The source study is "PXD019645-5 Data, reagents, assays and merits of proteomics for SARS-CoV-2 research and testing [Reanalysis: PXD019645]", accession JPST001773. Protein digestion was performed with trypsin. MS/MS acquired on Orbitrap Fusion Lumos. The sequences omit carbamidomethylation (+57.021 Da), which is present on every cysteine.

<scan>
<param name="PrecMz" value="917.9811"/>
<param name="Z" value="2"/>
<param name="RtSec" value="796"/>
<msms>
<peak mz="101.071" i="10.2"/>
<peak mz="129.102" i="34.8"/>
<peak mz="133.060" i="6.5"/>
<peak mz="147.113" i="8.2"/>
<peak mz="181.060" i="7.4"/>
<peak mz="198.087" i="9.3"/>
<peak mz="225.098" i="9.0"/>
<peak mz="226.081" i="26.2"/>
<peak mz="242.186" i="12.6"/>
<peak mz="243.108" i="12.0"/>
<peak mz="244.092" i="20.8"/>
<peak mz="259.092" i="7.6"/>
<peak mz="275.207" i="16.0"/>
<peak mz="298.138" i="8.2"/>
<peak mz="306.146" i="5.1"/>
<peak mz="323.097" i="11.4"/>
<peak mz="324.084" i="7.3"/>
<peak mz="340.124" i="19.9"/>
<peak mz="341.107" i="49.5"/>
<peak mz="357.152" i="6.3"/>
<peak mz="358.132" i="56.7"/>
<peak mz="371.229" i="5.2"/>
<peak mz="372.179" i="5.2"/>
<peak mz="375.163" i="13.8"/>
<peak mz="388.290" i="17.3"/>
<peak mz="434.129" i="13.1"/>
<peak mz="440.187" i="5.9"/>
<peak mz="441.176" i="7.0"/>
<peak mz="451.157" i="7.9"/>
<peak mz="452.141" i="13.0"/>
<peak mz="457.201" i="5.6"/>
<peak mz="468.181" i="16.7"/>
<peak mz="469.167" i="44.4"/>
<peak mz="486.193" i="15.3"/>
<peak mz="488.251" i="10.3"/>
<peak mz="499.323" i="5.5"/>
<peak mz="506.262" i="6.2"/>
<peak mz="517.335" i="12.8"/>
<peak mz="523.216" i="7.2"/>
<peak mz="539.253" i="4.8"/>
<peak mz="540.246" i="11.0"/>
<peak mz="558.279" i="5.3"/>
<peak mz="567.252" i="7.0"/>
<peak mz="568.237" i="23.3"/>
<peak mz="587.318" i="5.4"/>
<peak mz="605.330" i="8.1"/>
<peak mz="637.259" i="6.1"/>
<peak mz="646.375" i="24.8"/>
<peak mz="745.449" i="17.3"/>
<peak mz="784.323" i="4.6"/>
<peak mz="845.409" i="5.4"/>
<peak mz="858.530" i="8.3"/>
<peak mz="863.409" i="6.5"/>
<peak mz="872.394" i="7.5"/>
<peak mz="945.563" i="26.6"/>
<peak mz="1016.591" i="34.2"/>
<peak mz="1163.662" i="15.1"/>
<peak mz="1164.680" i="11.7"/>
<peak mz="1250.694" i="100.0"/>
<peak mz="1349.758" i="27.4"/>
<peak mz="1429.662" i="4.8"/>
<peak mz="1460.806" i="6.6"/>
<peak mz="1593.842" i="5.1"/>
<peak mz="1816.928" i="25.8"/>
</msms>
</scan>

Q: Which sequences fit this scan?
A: QNDQVSFASLVEELKK, probability 99%

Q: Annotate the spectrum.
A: a1+ 101.071, y1-H2O+ 129.102, y1+ 147.113, b2-H2O+ 225.098, b2-NH3+ 226.081, int. LK 242.186, b2+ 243.108, int. DQ 244.092, int. EE 259.092, y2+ 275.207, int. SFA 306.146, b3-H2O+ 340.124, b3-NH3+ 341.107, b3+ 358.132, int. ELK 371.229, y3+ 388.290, int. NDQV 457.201, b4-H2O+ 468.181, b4-NH3+ 469.167, b4+ 486.193, y4-H2O+ 499.323, y4+ 517.335, b5-H2O+ 567.252, b5-NH3+ 568.237, y5+ 646.375, y6+ 745.449, y7+ 858.530, b8-H2O+ 872.394, y8+ 945.563, y9+ 1016.591, y10+ 1163.662, y11+ 1250.694, y12+ 1349.758, b13-H2O+ 1429.662, y13-NH3+ 1460.806

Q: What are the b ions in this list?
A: b2, b3 and b4.

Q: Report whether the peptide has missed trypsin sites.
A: 1: after K15.